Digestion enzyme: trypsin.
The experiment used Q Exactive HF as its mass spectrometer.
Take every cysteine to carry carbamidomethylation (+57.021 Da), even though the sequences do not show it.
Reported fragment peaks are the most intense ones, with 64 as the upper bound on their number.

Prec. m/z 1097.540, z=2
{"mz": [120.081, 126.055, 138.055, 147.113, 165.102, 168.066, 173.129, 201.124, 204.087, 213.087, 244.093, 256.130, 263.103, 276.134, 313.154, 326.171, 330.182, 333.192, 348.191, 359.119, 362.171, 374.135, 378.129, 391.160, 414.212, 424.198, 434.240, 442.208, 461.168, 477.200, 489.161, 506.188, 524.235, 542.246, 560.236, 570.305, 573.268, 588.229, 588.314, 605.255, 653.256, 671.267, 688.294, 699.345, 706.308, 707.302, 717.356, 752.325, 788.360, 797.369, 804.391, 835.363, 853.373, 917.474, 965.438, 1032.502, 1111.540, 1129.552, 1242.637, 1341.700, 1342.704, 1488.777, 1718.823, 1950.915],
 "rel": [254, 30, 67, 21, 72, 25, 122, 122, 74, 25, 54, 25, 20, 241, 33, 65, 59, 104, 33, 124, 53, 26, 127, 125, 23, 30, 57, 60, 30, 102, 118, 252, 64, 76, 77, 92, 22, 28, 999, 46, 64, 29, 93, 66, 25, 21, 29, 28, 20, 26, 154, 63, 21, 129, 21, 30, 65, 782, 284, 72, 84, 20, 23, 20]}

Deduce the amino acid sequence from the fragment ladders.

The precursor, m/z 1097.540 with charge state 2+, has neutral mass 2193.065 Da.

y series | from C-terminus | start H2O + H+ (19.018):
y1 147.113: +128.095 = K
y2 333.192: +186.079 = W
y3 434.240: +101.048 = T
y5 588.314: +154.074 = possibly G + P
y6 717.356: +129.042 = E
y7 804.391: +87.035 = S
y8 917.474: +113.083 = L/I
y9 1032.502: +115.028 = D
y10 1129.552: +97.050 = P
y11 1242.637: +113.085 = L/I
y12 1341.700: +99.063 = V
y13 1488.777: +147.077 = F
y15 1718.823: +230.046 = tentatively D + D
End of the y ladder to MH+: 475.25 = a gap of unknown composition

Series: b; read from: N-terminus; start: a proton (1.007):
b2 201.124: +200.117 = possibly L/I + S, or T + V
b3 348.191: +147.067 = F
b(n) 706.308: +358.117 = a gap of unknown composition
b(n) 853.373: +147.065 = F

The complement of y 1718.823 lies 128.07 from b 348.191: Q

From these steps alone: <200.117>FQ<230.046>FVLPDLSE<154.074>TWK. Leu and Ile weigh the same, so both are written L.

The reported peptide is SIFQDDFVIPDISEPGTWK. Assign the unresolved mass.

200.117 Da is SI, whose residues add up to 200.116.
230.046 Da is DD, whose residues add up to 230.054.
154.074 Da is PG, whose residues add up to 154.074.
The whole peptide comes to 2193.063 Da, against 2193.065 measured.

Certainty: 99%
Ion assignments:
120.08,Imm-F
147.11,y1
173.13,a2
201.12,b2
213.09,int PD
244.09,int QD
256.13,int PGT
263.10,int DF
276.13,int FQ
326.17,int IPD
330.18,b3-H2O
333.19,y2
348.19,b3
359.12,int QDD
362.17,int DFV
378.13,int DDF
391.16,int FQD
434.24,y3
442.21,int PGTW
477.20,int DDFV
506.19,int FQDD
542.25,int PDISE
570.31,y5-H2O
573.27,b5-H2O
588.31,y5
688.29,b6-H2O
699.35,y6-H2O
706.31,b6
717.36,y6
804.39,y7
835.36,b7-H2O
853.37,b7
917.47,y8
1032.50,y9
1111.54,y10-H2O
1129.55,y10
1242.64,y11
1341.70,y12
1342.70,y12 M+1
1488.78,y13
1718.82,y15